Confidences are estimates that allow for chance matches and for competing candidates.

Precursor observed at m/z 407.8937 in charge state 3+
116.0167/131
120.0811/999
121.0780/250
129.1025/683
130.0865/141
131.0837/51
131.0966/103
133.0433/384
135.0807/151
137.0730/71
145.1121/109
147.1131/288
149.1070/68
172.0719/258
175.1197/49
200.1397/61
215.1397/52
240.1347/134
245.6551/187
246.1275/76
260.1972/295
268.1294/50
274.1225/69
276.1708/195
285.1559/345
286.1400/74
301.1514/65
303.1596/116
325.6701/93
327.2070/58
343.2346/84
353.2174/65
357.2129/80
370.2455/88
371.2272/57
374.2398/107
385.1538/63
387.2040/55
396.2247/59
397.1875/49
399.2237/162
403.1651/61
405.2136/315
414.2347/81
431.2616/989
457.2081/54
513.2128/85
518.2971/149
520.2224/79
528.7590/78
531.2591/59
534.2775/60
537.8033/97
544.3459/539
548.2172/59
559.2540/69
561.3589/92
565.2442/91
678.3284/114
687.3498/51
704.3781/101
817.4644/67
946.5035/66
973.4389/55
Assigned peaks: F immonium 120.08, y1-H2O 129.10, y1-NH3 130.09, C(cam) immonium 133.04, y1 147.11, int GN 172.07, int LC[Carbamidomethyl]-CO 246.13, y2 260.20, int LC[Carbamidomethyl] 274.12, b2 276.17, int IGN 285.16, int KEL-H2O 353.22, y3-NH3 357.21, int KEL 371.23, y3 374.24, int ELC[Carbamidomethyl]-H2O 385.15, b3-H2O 387.20, int ELC[Carbamidomethyl] 403.17, b3 405.21, y4-NH3 414.23, y4 431.26, b4 518.30, int KELC[Carbamidomethyl] 531.26, y9 2+ 537.80, y5 544.35, b5 678.33, y6-NH3 687.35, y6 704.38, y7 817.46, y8 946.50
Peptide call: FKELC[Carbamidomethyl]IGNLK, 50% or FKELC[Carbamidomethyl]LGNLK, 50%
The I/L forms fit the peaks equally well.
Neutral mass: 1220.659 Da

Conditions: Taxon: Arabidopsis thaliana. Spectra were acquired on Orbitrap Fusion Lumos.